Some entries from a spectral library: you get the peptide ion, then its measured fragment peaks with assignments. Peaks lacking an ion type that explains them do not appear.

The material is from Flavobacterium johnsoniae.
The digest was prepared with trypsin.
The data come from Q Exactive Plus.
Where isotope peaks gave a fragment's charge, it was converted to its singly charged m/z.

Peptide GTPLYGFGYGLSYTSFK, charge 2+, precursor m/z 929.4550
MZ=129.102, I=5710, annotation=y1-H2O
MZ=130.086, I=2107, annotation=y1-NH3
MZ=136.076, I=7782, annotation=imm. Y
MZ=147.113, I=4807, annotation=y1
MZ=159.077, I=758, annotation=b2
MZ=228.134, I=664, annotation=a3
MZ=238.119, I=2552, annotation=b3-H2O
MZ=256.128, I=1863, annotation=b3
MZ=369.216, I=1391, annotation=b4
MZ=374.208, I=1163, annotation=PLY internal
MZ=482.261, I=2514, annotation=y4
MZ=732.351, I=1701, annotation=y6
MZ=902.457, I=3509, annotation=y8
MZ=1122.549, I=9999, annotation=y10
MZ=1269.623, I=2868, annotation=y11
MZ=1326.630, I=9150, annotation=y12
MZ=1489.705, I=9860, annotation=y13
MZ=1699.835, I=4511, annotation=y15
Reliability: secure, 99%

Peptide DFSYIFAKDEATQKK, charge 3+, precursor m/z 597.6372
MZ=129.102, I=3629, annotation=y1-H2O
MZ=130.086, I=660, annotation=y1-NH3
MZ=136.076, I=3903, annotation=imm. Y
MZ=147.112, I=1274, annotation=y1
MZ=235.108, I=9999, annotation=a2
MZ=263.102, I=1352, annotation=b2
MZ=364.188, I=794, annotation=SYI internal
MZ=474.258, I=445, annotation=y8++
MZ=504.320, I=399, annotation=y4
MZ=509.783, I=257, annotation=y9++
MZ=704.395, I=501, annotation=y6
MZ=721.391, I=780, annotation=y12++
MZ=755.897, I=431, annotation=y13-H2O++
MZ=756.388, I=337, annotation=y13-NH3++
MZ=819.419, I=1123, annotation=y7
MZ=947.514, I=1276, annotation=y8
MZ=1018.555, I=1036, annotation=y9
MZ=1165.621, I=5983, annotation=y10
MZ=1278.703, I=2854, annotation=y11
MZ=1528.802, I=7993, annotation=y13
Reliability: secure, 99%

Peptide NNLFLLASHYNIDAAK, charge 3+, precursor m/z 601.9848
MZ=129.102, I=6350, annotation=y1-H2O
MZ=130.086, I=1808, annotation=y1-NH3
MZ=136.076, I=5178, annotation=imm. Y
MZ=147.112, I=5921, annotation=y1
MZ=201.124, I=1593, annotation=y2-NH3
MZ=212.067, I=3376, annotation=b2-NH3
MZ=218.150, I=5175, annotation=y2
MZ=229.093, I=9999, annotation=b2
MZ=233.165, I=3600, annotation=LF-CO internal
MZ=261.159, I=5386, annotation=LF internal
MZ=289.186, I=4435, annotation=y3
MZ=325.150, I=2186, annotation=b3-NH3
MZ=342.178, I=3818, annotation=b3
MZ=509.750, I=3779, annotation=y9++
MZ=731.883, I=4740, annotation=y13++
MZ=794.404, I=4987, annotation=y7
MZ=931.468, I=2190, annotation=y8
MZ=1018.501, I=3555, annotation=y9
MZ=1089.531, I=4191, annotation=y10
MZ=1315.701, I=7149, annotation=y12
Reliability: secure, 99%

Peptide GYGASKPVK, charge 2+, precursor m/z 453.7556
MZ=84.081, I=1079, annotation=imm. K-NH3
MZ=129.102, I=2881, annotation=y1-H2O
MZ=130.086, I=575, annotation=y1-NH3
MZ=136.075, I=3501, annotation=imm. Y
MZ=147.113, I=1377, annotation=y1
MZ=193.097, I=9999, annotation=a2
MZ=221.091, I=2322, annotation=b2
MZ=278.113, I=973, annotation=b3
MZ=325.223, I=489, annotation=y3-H2O
MZ=343.232, I=3574, annotation=y3
MZ=343.716, I=492, annotation=y7++
MZ=558.354, I=713, annotation=y5
MZ=686.418, I=7026, annotation=y7
Reliability: secure, 98%